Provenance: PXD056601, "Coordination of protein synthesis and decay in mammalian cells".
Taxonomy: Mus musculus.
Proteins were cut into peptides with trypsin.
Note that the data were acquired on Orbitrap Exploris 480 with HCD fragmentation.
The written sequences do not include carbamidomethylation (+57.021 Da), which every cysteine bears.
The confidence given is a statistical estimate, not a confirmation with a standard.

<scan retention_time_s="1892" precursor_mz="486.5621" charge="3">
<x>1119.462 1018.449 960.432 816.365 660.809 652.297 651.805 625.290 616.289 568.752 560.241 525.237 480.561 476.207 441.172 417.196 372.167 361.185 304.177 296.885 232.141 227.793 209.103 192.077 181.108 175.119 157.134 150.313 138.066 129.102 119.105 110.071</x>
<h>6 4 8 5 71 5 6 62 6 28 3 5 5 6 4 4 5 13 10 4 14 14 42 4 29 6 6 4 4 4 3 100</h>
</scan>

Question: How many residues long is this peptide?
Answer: It has 13 residues.

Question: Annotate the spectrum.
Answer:
175.119  y1 +R
232.141  y2 +G
361.185  y3 +E
476.207  y4 +D
417.196  y7^2+ +NSR
525.237  y9^2+ +SE
568.752  y10^2+ +S
660.809  y12^2+ +AL
209.103  b2 +HA
625.290  b6
816.365  y7-NH3
1119.462  y10-NH3
560.241  y10-NH3^2+
616.289  y11-H2O^2+
651.805  y12-H2O^2+
652.297  y12-NH3^2+
304.177  b3-H2O
181.108  a2
480.561  p-H2O^3+
110.071  imm. H

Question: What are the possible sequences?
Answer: HALSSENSRDEGR [0.99]

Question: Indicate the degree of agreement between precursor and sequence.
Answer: The deviation from the calculated m/z of 486.5624 is -0.7 ppm.